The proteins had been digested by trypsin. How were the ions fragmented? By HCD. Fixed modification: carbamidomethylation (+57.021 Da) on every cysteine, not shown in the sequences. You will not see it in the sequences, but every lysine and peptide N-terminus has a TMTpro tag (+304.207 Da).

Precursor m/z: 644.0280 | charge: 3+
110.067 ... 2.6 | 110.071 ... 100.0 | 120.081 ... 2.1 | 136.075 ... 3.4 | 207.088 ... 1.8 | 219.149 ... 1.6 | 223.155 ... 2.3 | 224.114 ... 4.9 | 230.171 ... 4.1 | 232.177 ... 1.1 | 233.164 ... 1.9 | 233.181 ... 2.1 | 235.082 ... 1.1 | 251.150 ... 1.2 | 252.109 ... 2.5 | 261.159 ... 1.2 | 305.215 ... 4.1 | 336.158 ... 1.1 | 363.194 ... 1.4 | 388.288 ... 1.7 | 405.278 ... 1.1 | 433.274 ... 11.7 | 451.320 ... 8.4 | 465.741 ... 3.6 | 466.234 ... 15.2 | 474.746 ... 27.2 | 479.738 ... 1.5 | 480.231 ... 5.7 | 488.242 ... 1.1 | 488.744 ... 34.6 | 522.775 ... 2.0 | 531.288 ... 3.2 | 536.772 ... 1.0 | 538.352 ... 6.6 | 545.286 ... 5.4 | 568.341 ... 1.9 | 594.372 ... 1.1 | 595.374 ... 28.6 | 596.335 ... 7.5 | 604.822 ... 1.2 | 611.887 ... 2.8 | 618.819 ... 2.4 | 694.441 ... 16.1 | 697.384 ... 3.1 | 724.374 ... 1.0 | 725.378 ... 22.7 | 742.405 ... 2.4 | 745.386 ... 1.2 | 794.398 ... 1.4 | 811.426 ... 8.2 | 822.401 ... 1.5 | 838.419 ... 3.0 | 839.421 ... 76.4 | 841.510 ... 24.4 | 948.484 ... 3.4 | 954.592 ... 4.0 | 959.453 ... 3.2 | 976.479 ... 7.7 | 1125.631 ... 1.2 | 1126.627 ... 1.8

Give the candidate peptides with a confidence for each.
QYENHIFVGSK
Match probability: 99%
Could also be: n/a

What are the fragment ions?
110.07	imm. H
120.08	imm. F
136.08	imm. Y
223.16	internal-HI-CO
224.11	internal-NH-CO
233.16	internal-IF-CO
251.15	internal-HI
252.11	internal-NH
261.16	internal-IF
305.22	tag ion
405.28	a1
433.27	b1
451.32	y1
479.74	b5-H2O^2+
480.23	b5-NH3^2+
488.74	b5^2+
536.77	b6-NH3^2+
538.35	y2
545.29	b6^2+
568.34	a2
595.37	y3
596.34	b2
618.82	b7^2+
694.44	y4
697.38	a3
725.38	b3
811.43	a4
822.40	b4-NH3
839.42	b4
841.51	y5
948.48	a5
954.59	y6
959.45	b5-NH3
976.48	b5

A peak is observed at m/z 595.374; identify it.
Peak m/z 595.374 -> y3: the last 3 residues (GSK), charge 1+.

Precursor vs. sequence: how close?
The computed m/z is 644.0275; the error is therefore +0.8 ppm.

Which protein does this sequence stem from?
Large ribosomal subunit protein mL65 (MRPS30, Q9NP92), residues 277 to 287.